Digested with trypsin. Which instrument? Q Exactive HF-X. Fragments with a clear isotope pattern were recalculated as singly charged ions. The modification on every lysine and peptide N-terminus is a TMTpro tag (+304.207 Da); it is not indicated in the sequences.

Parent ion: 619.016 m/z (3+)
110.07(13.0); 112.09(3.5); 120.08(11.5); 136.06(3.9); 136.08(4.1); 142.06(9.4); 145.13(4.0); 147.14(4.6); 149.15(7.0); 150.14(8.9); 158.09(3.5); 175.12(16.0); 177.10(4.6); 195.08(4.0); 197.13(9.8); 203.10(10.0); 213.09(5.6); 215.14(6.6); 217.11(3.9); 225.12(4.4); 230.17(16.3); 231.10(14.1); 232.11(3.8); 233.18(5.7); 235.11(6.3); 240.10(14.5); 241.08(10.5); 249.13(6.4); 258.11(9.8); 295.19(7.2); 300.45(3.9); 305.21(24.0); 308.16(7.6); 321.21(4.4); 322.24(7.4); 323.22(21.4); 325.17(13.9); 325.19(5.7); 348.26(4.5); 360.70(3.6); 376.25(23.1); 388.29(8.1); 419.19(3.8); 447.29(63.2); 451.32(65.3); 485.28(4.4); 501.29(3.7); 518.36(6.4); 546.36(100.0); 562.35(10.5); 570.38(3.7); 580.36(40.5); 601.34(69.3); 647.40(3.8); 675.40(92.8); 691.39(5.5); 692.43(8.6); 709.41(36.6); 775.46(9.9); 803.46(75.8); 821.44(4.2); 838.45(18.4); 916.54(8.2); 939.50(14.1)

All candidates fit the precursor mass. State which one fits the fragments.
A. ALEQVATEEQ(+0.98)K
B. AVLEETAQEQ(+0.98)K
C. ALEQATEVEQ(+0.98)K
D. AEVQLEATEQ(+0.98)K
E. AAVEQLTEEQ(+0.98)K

E fits best.

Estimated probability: 99%
Peak labels: 546.36 (b3) | 675.40 (b4) | 803.46 (b5) | 451.32 (y1) | 447.29 (b2) | 580.36 (y2) | 709.41 (y3) | 305.21 (cleaved tag) | 376.25 (b1) | 838.45 (y4) | 240.10 (int. EQ-H2O) | 939.50 (y5) | 231.10 (int. TE) | 562.35 (y2-H2O) | 203.10 (int. TE-CO) | 775.46 (a5) | 258.11 (int. EQ) | 197.13 (int. LT-H2O) | 916.54 (b6) | 215.14 (int. LT) | 518.36 (a3) | 213.09 (int. TE-H2O) | 691.39 (y3-H2O) | 348.26 (a1) | 647.40 (a4)